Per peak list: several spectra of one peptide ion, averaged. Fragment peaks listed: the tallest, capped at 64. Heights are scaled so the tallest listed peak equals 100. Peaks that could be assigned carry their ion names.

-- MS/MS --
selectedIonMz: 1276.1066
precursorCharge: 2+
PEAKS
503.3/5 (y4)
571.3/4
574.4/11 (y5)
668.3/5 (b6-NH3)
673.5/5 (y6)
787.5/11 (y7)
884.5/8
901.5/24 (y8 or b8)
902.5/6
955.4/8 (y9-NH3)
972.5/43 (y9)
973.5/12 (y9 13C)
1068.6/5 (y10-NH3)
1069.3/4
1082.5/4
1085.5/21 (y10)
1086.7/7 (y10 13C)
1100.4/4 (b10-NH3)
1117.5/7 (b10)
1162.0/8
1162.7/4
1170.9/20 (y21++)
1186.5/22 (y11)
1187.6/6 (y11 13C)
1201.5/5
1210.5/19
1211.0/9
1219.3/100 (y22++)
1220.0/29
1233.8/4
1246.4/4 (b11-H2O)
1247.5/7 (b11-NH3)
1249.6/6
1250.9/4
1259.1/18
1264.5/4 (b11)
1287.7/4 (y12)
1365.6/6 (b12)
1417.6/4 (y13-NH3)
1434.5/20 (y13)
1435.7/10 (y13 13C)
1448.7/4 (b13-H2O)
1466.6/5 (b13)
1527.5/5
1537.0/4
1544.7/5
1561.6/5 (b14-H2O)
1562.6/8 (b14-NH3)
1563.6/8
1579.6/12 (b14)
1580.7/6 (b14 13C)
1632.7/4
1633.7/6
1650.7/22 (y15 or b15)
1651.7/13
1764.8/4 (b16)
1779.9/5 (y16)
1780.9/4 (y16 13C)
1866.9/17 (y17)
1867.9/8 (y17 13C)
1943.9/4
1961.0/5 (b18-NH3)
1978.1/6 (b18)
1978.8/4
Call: NPPVNYSESEFTTLANNVANQNK (confident, 99%)
Chemical formula: C109H167N31O40; Matched intensity: 73%; Protein match: Putative glycine dehydrogenase (decarboxylating), mitochondrial (gcv2, Q09785); Location: 118-140; Organism: Schizosaccharomyces pombe; Stretches of unproven order: P3-Y6, E8-E10, A15-N16, N20-K23

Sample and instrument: The sample is from Schizosaccharomyces pombe. How were the ions fragmented? By CID. Fragment m/z values are accurate only to about 0.5.